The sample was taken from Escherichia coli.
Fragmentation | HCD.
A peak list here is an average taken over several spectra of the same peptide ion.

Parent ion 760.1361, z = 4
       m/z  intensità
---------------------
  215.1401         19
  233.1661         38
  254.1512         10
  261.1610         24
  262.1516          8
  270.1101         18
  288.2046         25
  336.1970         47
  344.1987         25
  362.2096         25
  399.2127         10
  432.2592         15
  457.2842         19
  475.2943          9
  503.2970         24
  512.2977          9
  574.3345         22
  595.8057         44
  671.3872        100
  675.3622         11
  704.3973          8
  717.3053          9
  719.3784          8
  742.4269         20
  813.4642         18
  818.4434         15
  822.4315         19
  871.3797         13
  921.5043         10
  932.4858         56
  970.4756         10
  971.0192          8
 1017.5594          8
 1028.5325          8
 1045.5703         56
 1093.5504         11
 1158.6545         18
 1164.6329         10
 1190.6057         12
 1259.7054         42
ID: ASINTDDPGVQGVDIIHEYTVAAPAAGLSR (confidence 90%)
PTMs: none
Calculated mass: 3036.5152 Da
Cleavages seen: 9 of 29
Peak labels: 254.1512 is b3-H2O, 262.1516 is y2, 270.1101 is internal-DPG, 336.1970 is y7++, 432.2592 is y4, 503.2970 is y5, 574.3345 is y6, 671.3872 is y7, 717.3053 is b7, 742.4269 is y8, 813.4642 is y9, 871.3797 is b9